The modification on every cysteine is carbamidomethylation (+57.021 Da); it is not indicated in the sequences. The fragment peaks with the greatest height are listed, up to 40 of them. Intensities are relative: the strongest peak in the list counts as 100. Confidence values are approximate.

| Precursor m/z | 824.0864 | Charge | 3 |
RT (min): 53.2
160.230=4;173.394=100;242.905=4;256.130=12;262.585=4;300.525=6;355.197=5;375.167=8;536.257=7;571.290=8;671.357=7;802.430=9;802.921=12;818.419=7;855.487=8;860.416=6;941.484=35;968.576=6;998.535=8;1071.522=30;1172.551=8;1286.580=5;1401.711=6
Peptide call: NPYTLPATWDDDLLAILM(+15.99)HVR (probable)
Molecular formula: C112H172N28O33S
Calculated mass: 2469.2362 Da
Mass error: +0.5 ppm
Explained intensity: 26%
Cleavages seen: 5 of 20
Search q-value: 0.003
From protein: Oligopeptide-binding protein AppA (appA2, A0A0D8FSY8)
Species: Ferrimicrobium acidiphilum
Residues whose order the peaks leave open: N1-Y3, T4-L5, P6-L13, A15-I16, L17-R21
Fragment matches:
375.167 → b3
571.290 → b5-H2O
671.357 → y5
818.419 → parent-NH3^3
855.487 → y7
941.484 → y16^2
968.576 → y8

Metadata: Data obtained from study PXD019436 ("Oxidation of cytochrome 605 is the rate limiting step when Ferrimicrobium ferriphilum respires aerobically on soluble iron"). The origin of the sample is Ferrimicrobium acidiphilum DSM 19497. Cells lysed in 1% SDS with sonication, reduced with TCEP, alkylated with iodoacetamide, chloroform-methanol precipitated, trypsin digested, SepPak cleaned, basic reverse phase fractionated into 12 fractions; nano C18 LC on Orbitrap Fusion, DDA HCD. Experimental condition: run type: fraction series; strain: DSM 19497; material: cells; fraction: basic reverse phase fraction 03. The protease here was trypsin. The measurements used Orbitrap Fusion as the mass spectrometer and HCD for fragmentation.